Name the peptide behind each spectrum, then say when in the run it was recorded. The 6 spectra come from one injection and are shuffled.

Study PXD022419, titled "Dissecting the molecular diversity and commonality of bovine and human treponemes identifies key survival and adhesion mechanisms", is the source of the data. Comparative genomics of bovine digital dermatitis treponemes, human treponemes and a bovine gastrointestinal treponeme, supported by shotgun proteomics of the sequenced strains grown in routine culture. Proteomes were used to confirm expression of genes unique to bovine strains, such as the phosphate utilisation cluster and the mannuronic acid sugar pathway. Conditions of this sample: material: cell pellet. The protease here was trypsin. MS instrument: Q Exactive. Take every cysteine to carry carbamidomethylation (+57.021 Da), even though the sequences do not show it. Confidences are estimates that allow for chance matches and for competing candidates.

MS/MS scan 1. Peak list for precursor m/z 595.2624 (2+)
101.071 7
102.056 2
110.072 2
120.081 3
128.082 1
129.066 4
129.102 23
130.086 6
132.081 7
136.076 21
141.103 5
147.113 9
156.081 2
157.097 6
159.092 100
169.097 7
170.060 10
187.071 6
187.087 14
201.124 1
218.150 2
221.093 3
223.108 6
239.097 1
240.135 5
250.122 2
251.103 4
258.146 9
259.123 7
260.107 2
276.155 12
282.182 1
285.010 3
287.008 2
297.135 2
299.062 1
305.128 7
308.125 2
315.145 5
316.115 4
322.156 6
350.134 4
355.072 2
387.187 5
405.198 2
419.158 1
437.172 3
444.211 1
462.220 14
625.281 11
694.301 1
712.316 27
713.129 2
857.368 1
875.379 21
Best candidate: GAWYSYGEEK (confident, 99%)
Interpreted peaks: 147.113: y1; 276.155: y2; 405.198: y3; 462.220: y4; 625.281: y5; 712.316: y6; 875.379: y7; 129.066: b2; 315.145: b3; 129.102: y1-H2O; 130.086: y1-NH3; 258.146: y2-H2O; 387.187: y3-H2O; 444.211: y4-H2O; 694.301: y6-H2O; 857.368: y7-H2O; 297.135: b3-H2O; 101.071: a2; 187.071: int(GE); 221.093: int(YG); 223.108: int(YS-CO); 251.103: int(YS); 308.125: int(SYG); 316.115: int(GEE); 350.134: int(YGE); 102.056: immonium E; 136.076: immonium Y; 159.092: immonium W
Recorded at 42.4 min

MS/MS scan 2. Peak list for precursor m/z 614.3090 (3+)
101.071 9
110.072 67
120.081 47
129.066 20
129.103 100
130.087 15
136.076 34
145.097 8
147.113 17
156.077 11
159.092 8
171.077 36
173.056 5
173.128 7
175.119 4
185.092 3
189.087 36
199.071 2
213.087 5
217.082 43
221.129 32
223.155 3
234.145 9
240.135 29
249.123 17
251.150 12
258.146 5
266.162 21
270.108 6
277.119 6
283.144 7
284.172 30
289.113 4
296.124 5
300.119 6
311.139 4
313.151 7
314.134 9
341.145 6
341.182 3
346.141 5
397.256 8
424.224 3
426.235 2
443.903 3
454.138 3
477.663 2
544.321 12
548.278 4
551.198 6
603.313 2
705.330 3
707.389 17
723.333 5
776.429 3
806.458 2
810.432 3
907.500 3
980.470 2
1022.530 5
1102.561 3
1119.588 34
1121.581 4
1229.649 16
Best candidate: TDTFEKPDTVYFLHK (confident, 99%)
Interpreted peaks: 147.113: y1; 284.172: y2; 397.256: y3; 544.321: y4; 707.389: y5; 806.458: y6; 907.500: y7; 1022.530: y8; 1119.588: y9; 217.082: b2; 129.103: y1-H2O; 130.087: y1-NH3; 266.162: y2-H2O; 1102.561: y9-NH3; 199.071: b2-H2O; 300.119: b3-H2O; 189.087: a2; 185.092: int(PD-CO); 213.087: int(PD); 221.129: int(TF-CO); 223.155: int(LH-CO); 240.135: int(EK-H2O); 249.123: int(TF); 251.150: int(LH); 258.146: int(EK); 277.119: int(FE); 283.144: int(YF-CO); 296.124: int(PDT-H2O); 311.139: int(YF); 314.134: int(PDT); 341.182: int(KPD); 424.224: int(YFL); 723.333: int(PDTVYF); 110.072: immonium H; 120.081: immonium F; 136.076: immonium Y
Recorded at 45.8 min

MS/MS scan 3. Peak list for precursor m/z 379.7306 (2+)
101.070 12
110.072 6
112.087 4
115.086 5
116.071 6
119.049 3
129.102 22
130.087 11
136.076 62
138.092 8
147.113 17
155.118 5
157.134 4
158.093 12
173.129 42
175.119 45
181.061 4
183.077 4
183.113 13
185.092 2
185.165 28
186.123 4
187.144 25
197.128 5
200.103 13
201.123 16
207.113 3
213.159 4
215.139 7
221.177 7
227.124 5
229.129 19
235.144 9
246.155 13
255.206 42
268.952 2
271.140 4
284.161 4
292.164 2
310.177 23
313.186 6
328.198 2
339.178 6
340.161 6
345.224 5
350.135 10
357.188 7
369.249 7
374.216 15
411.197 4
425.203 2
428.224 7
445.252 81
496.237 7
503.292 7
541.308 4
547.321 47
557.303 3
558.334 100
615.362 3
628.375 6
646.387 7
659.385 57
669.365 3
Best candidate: VTLAQAR (confident, 99%)
Interpreted peaks: 175.119: y1; 246.155: y2; 374.216: y3; 445.252: y4; 558.334: y5; 659.385: y6; 201.123: b2; 158.093: y1-NH3; 229.129: y2-NH3; 357.188: y3-NH3; 428.224: y4-NH3; 541.308: y5-NH3; 183.113: b2-H2O; 173.129: a2; 187.144: int(TL-CO); 197.128: int(TL-H2O); 200.103: int(AQ); 215.139: int(TL); 271.140: int(AQA); 313.186: int(LAQ); 101.070: immonium Q; 112.087: immonium R-NH3
Recorded at 22.7 min

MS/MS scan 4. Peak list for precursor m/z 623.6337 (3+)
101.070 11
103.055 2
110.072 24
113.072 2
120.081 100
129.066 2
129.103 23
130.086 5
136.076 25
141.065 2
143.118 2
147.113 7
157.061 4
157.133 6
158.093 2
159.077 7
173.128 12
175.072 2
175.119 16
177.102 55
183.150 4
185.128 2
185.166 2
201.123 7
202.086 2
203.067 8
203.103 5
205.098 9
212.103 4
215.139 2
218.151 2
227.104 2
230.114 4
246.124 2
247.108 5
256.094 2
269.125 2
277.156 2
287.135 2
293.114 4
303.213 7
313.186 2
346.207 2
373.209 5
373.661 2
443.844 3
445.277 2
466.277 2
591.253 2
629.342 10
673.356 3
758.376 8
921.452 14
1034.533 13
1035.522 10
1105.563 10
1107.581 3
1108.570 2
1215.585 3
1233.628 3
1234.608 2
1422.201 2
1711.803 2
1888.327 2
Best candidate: GFSDAGTQALYEYYKR (confident, 99%)
Interpreted peaks: 175.119: y1; 303.213: y2; 466.277: y3; 629.342: y4; 758.376: y5; 921.452: y6; 1034.533: y7; 1105.563: y8; 1233.628: y9; 205.098: b2; 158.093: y1-NH3; 177.102: a2; 129.066: int(AG); 141.065: int(GT-H2O); 157.133: int(AL-CO); 159.077: int(GT); 175.072: int(SD-CO); 185.128: int(AL); 203.067: int(SD); 212.103: int(TQ-H2O); 230.114: int(TQ); 269.125: int(GTQ-H2O); 277.156: int(LY); 287.135: int(GTQ); 293.114: int(YE); 313.186: int(QAL); 101.070: immonium Q; 120.081: immonium F; 136.076: immonium Y
Recorded at 52.4 min

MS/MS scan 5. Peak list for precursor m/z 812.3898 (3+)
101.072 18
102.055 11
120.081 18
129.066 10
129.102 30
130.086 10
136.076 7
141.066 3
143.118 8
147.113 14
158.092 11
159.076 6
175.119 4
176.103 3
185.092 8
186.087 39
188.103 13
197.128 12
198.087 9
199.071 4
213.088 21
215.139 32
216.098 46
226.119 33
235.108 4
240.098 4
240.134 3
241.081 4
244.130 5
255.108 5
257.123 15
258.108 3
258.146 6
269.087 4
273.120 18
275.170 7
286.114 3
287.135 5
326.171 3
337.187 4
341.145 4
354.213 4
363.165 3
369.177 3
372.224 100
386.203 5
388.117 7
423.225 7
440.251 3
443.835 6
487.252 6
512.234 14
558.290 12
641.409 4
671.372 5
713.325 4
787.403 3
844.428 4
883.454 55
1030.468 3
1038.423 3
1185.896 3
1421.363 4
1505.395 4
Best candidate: NTGIQSFITGQEEM[Oxidation]PDIADPQK (confident, 99%)
Interpreted peaks: 147.113: y1; 275.170: y2; 372.224: y3; 487.252: y4; 244.130: y4 2+; 558.290: y5; 671.372: y6; 883.454: y8; 216.098: b2; 273.120: b3; 386.203: b4; 129.102: y1-H2O; 130.086: y1-NH3; 258.146: y2-NH3; 354.213: y3-H2O; 198.087: b2-H2O; 199.071: b2-NH3; 255.108: b3-H2O; 369.177: b4-NH3; 844.428: b8-NH3; 188.103: a2; 141.066: int(TG-H2O); 158.092: int(GQ-CO); 159.076: int(TG); 185.092: int(PD-CO); 186.087: int(GQ); 197.128: int(IT-H2O); 213.088: int(PD); 215.139: int(IT); 226.119: int(PQ); 235.108: int(SF); 240.098: int(QE-H2O); 258.108: int(QE); 287.135: int(TGQ); 326.171: int(PDI); 341.145: int(DPQ); 363.165: int(QSF); 512.234: int(PDIAD); 101.072: immonium Q; 102.055: immonium E; 120.081: immonium F
Recorded at 58.7 min

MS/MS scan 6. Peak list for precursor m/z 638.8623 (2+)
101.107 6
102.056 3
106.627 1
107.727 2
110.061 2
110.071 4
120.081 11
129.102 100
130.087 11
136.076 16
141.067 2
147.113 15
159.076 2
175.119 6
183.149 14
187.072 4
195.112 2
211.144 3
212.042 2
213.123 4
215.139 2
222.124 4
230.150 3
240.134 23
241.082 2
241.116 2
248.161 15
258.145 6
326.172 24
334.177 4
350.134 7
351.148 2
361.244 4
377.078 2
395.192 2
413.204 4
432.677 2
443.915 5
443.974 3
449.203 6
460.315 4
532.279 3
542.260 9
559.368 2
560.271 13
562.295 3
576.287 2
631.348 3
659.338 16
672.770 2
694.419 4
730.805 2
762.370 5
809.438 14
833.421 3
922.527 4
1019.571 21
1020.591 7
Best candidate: KEPLDSFVITK (confident, 99%)
Interpreted peaks: 147.113: y1; 248.161: y2; 361.244: y3; 460.315: y4; 694.419: y6; 809.438: y7; 922.527: y8; 1019.571: y9; 258.145: b2; 129.102: y1-H2O; 130.087: y1-NH3; 240.134: b2-H2O; 241.116: b2-NH3; 101.107: a1; 230.150: a2; 326.172: int(PLD); 334.177: int(SFV); 350.134: int(DSF); 413.204: int(PLDS); 449.203: int(DSFV); 560.271: int(PLDSF); 659.338: int(PLDSFV); 102.056: immonium E; 120.081: immonium F
Recorded at 46.0 min